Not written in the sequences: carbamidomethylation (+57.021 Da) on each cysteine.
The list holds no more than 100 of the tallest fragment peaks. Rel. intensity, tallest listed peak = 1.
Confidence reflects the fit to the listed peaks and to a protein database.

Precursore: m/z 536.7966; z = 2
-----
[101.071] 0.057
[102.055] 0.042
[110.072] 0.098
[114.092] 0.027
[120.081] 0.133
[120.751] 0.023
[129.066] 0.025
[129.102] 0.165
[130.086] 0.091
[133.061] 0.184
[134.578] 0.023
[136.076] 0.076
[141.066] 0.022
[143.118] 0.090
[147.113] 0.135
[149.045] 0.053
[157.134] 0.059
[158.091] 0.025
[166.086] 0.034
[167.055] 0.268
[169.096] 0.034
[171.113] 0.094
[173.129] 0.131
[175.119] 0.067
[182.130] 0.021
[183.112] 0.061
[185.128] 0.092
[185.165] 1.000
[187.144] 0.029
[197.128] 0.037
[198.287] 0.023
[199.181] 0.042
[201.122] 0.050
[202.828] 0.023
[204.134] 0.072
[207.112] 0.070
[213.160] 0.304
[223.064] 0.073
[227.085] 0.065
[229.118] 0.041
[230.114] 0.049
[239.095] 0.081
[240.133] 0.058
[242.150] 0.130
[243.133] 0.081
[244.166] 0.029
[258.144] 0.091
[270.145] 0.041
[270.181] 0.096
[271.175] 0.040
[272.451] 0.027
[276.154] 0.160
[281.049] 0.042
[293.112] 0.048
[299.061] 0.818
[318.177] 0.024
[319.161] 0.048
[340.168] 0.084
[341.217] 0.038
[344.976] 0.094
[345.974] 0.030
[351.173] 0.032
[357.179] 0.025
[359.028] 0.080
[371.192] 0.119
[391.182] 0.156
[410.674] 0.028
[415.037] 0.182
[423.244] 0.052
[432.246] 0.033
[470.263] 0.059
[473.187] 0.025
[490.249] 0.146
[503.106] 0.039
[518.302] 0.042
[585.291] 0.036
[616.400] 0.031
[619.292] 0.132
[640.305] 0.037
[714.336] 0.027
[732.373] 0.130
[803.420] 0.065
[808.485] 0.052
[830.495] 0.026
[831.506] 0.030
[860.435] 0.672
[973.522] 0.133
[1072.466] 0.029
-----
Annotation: 147.113 is y1 +K | 276.154 is y2 +E | 391.182 is y3 +D | 490.249 is y4 +V | 619.292 is y5 +E | 732.373 is y6 +L | 803.420 is y7 +A | 860.435 is y8 +G | 973.522 is y9 +L | 213.160 is b2 +VL | 270.181 is b3 +G | 341.217 is b4 +A | 129.102 is y1-H2O | 130.086 is y1-NH3 | 258.144 is y2-H2O | 185.165 is a2 | 242.150 is LGA internal | 371.192 is GALE internal | 473.187 is EVDE internal | 102.055 is immonium E
Proposed peptides:
* VLGALEVDEK: 0.99
Formula: C47H81N11O17 | Monoisotopic mass: 1071.5812 Da | Bond coverage: 9 of 9 | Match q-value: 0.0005 | Specificity: one end was not made by the enzyme

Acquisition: The protease used was trypsin. Instrument and fragmentation method: Q Exactive HF, HCD.